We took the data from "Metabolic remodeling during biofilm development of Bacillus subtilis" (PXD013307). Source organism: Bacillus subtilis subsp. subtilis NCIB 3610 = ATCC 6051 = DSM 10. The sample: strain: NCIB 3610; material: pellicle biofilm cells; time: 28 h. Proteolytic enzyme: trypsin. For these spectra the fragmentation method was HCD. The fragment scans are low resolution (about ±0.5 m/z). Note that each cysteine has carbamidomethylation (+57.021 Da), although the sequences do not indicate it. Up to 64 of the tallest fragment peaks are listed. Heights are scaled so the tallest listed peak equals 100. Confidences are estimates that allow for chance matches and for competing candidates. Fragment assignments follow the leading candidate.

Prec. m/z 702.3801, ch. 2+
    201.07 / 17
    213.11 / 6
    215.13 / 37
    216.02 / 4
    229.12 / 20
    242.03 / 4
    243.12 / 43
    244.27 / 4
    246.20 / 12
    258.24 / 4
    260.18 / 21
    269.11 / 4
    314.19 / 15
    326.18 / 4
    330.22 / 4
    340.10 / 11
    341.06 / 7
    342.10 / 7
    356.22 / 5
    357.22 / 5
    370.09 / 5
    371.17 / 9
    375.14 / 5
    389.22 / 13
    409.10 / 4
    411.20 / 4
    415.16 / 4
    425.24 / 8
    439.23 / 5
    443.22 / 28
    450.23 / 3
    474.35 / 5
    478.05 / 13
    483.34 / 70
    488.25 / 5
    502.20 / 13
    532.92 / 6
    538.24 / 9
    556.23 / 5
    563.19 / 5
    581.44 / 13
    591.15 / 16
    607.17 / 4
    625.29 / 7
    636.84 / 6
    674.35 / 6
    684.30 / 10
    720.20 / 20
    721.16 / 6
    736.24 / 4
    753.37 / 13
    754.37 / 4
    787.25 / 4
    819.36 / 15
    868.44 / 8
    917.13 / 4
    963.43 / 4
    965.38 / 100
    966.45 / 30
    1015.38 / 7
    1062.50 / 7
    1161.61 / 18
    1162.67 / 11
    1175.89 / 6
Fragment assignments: 965.38: y8; 483.34: y8²⁺; 243.12: b2; 215.13: a2; 966.45: y8 iso1; 229.12: y2-NH3; 1161.61: y10; 753.37: y6; 581.44: y10²⁺; 246.20: y2; 340.10: b3; 1162.67: y10 iso1; 868.44: y7; 625.29: y5; 532.92: y9²⁺; 439.23: b4; 357.22: y3-H2O; 488.25: y4; 375.14: y3; 411.20: a4; 754.37: y6 iso1
Candidate peptides:
1. LEPVPDQHIEVK, 99%
Modifications: none; Elemental formula: C63H102N16O20; Calculated monoisotopic mass: 1402.7456 Da; Precursor error: +0.0 ppm; Explained intensity: 55%; Bond coverage: 9 of 11; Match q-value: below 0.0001; Protein: Probable ABC transporter permease protein YurM (yurM, O32154); Protein positions: 12-23; Neutral mass: 1402.746 Da